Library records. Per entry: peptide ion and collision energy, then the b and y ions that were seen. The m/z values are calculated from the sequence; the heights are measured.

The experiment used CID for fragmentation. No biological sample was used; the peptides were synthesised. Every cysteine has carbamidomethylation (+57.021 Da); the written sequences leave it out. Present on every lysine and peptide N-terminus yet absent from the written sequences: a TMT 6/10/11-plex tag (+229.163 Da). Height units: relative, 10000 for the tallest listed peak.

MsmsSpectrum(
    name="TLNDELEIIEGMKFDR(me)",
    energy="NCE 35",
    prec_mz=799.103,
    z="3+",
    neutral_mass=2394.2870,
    m_z=[304.1616,331.2179,444.3019,451.2299,470.2678,498.7785,558.3448,563.2999,619.8419,673.3718,676.3839,740.9052,802.4144,808.4879,861.9685,915.4985,919.4820,939.5283,973.0394,976.5035,996.5498,1033.0455,1044.5410,1046.5736,1104.0872,1125.5924,1157.6251,1238.6765,1270.7092,1351.7605,1399.7518],
    intensity=[200,400,400,200,100,1600,500,700,400,3000,1500,700,800,800,2300,1000,600,400,500,700,1200,300,3000,1300,10000,1000,900,500,300,200,600],
    assignment=["y2","b1","b2","y3","y5^2","y6^2","b3","y7^2","y8^2","b4","y9^2","y10^2","b5","y4","y12^2","b6","y13^2","y5","b13^2","y14^2","y6","y15^2","b7","b14^2","b15^2","y7","b8","y8","b9","y9","b10"]
)

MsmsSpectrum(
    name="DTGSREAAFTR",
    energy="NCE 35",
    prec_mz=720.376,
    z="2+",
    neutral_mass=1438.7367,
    m_z=[345.1971,548.2807,565.3093,582.7960,633.3198,694.3519,746.3994,875.4420,1095.5542,1265.6323],
    intensity=[500,10000,700,100,700,400,200,400,400,300],
    assignment=["b1","y10^2","y5","b9^2","b10^2","y6","b5","b6","y10","b10"]
)

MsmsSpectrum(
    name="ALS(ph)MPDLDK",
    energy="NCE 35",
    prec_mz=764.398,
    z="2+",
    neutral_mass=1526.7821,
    m_z=[301.2073,360.2105,376.2757,408.7369,414.2914,474.2571,491.3027,557.7563,581.2897,604.3867,614.2983,712.3302,719.4137,816.4664,924.4099,947.5070,1037.4940,1114.5052,1152.5210,1227.5894],
    intensity=[1300,200,10000,300,2200,1200,800,300,300,6401,7500,700,1200,7300,2600,6299,500,800,3999,300],
    assignment=["b1","y4^2","y1","y5^2","b2","y6^2","y2","y7^2","b3","y3","y8^2","b4","y4","y5","b6","y6","b7","y7","b8","y8"]
)

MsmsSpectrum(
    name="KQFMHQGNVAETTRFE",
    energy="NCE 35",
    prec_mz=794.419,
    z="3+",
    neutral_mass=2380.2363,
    m_z=[294.2177,295.1288,358.2470,391.6876,427.2061,431.7812,451.2299,497.3014,533.7618,552.2776,562.2725,565.8309,587.4281,626.3018,629.8602,653.3253,658.3709,694.8313,715.4867,760.3516,764.9266,782.3679,800.4451,833.8857,853.4050,862.5551,864.9664,897.9150,915.4903,952.4734,966.0141,993.5956,1044.0647,1066.5164,1117.5989,1123.5378,1130.6545,1251.5964,1258.7130,1388.6553,1429.7775,1519.6958,1666.7642],
    intensity=[300,300,1300,100,400,2300,600,3201,700,3899,700,4299,2300,600,7700,3301,3601,1400,10000,1100,6099,3401,1600,700,5400,1500,3701,600,700,1801,1400,3101,500,1500,500,6602,1200,2300,100,1300,500,300,100],
    assignment=["b1^2","y2","b2^2","y6^2","y7^2","b3^2","y3","b4^2","y9^2","y4","y10^2","b5^2","b1","y11^2","b6^2","y5","b7^2","y12^2","b2","y13^2","b9^2","y6","b10^2","y14^2","y7","b3","b11^2","y15^2","b12^2","y8","b13^2","b4","b14^2","y9","b15^2","y10","b5","y11","b6","y12","b8","y13","y14"]
)

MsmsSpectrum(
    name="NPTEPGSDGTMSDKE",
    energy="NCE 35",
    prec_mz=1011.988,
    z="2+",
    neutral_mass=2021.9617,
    m_z=[344.2131,441.2659,505.3183,542.3136,599.7766,620.3453,628.2873,671.3562,676.8137,707.3773,741.3350,768.4089,791.8588,825.4304,838.4178,840.3852,912.4624,938.4615,939.4655,996.4869,1027.4894,1084.5109,1111.5139,1185.5585,1198.5459,1255.5674,1316.5990,1352.6201,1403.6310,1481.6627,1518.6580,1679.7632],
    intensity=[2200,300,4099,1000,200,400,100,8301,800,800,100,400,100,400,500,600,600,2700,500,6602,5098,100,800,300,400,400,300,10000,200,200,2700,2700],
    assignment=["b1","b2","y2","b3","y9^2","y3","y10^2","b4","y11^2","y4","y12^2","b5","y13^2","b6","y5","y14^2","b7","b14^2","y6","y7","b8","b9","y8","b10","y9","y10","b11","y11","b12","y12","b13","y14"]
)

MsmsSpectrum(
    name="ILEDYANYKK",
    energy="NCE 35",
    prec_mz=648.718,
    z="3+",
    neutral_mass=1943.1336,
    m_z=[343.2543,367.2704,376.2757,448.8021,456.3383,505.8236,541.3422,585.3809,622.8738,680.3873,700.4079,733.5336,744.9086,784.9399,801.4506,863.4712,896.5970,934.5083,1010.6399,1048.5513,1081.6770,1244.7404],
    intensity=[1100,200,900,800,600,800,600,800,10000,1600,4600,400,1500,900,2800,400,1200,400,200,300,100,100],
    assignment=["b1","y2^2","y1","y3^2","b2","y4^2","y5^2","b3","y6^2","y7^2","b4","y2","y8^2","b9^2","y9^2","b5","y3","b6","y4","b7","y5","y6"]
)